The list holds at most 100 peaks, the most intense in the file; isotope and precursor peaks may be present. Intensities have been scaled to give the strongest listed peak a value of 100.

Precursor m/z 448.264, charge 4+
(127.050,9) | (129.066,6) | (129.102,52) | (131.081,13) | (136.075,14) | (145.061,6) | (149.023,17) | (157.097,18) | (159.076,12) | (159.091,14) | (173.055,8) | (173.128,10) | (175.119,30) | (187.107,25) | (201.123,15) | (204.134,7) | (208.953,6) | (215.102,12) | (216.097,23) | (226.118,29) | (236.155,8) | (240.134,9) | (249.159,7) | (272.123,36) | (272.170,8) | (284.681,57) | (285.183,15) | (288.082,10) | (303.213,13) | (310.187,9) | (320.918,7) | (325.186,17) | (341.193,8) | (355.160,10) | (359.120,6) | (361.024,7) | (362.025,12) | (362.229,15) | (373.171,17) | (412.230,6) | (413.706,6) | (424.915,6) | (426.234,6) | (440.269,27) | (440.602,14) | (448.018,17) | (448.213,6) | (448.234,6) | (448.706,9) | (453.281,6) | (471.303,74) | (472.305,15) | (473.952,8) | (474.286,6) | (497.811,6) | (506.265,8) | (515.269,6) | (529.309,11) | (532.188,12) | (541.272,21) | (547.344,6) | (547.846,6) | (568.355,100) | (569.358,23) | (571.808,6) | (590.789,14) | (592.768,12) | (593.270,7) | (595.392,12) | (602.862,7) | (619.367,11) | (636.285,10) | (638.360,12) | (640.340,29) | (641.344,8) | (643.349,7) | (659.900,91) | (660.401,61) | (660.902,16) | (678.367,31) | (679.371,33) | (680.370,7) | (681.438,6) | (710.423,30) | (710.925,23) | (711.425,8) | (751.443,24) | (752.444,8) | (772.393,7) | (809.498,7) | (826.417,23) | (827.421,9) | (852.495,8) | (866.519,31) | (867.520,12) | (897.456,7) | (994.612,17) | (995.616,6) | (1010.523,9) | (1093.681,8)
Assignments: 175.119 is y1 +R | 303.213 is y2 +K | 471.303 is y4 +PA | 236.155 is y4 2+ | 568.355 is y5 +P | 284.681 is y5 2+ | 681.438 is y6 +L | 809.498 is y8 +GA | 866.519 is y9 +G | 994.612 is y10 +K | 497.811 is y10 2+ | 1093.681 is y11 +V | 547.344 is y11 2+ | 659.900 is y13 2+ +PQ | 440.269 is y13 3+ | 710.423 is y14 2+ +T | 473.952 is y14 3+ | 157.097 is b2 +VG | 272.123 is b3 +D | 602.862 is y12-NH3 2+ | 751.443 is y15-NH3 2+ | 129.102 is a2 | 129.066 is GA internal | 145.061 is GD-CO internal | 173.055 is GD internal | 173.128 is VT-CO internal | 187.107 is DV-CO internal | 201.123 is VT internal | 215.102 is DV internal | 226.118 is PQ internal | 325.186 is PQV internal | 373.171 is GDVT internal | 426.234 is VTPQ internal | 453.281 is PQVK internal | 285.183 is y5 2+ isotope | 440.602 is y13 3+ isotope | 472.305 is y4 isotope | 474.286 is y14 3+ isotope | 547.846 is y11 2+ isotope | 569.358 is y5 isotope | 660.401 is y13 2+ isotope | 660.902 is y13 2+ 2nd isotope | 710.925 is y14 2+ isotope | 711.425 is y14 2+ 2nd isotope | 867.520 is y9 isotope | 995.616 is y10 isotope
Assignment: VGDVTPQVKGGALPPAKR
Chance of being right: 0.99
Other possibilities: nothing close
Modified residues: none | Calculated mass: 1789.0210 Da | Protein match: Treacle protein (TCOF1, Q13428) | Residues: 245-262 | Order not fixed by the main ion series: V1-G2, P6-Q7, G11-A12, P15-A16

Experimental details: Material from Homo sapiens was analysed. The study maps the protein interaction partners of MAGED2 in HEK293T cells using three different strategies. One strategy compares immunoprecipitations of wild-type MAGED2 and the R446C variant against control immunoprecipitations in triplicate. Digestion: trypsin. The experiment used HCD for fragmentation.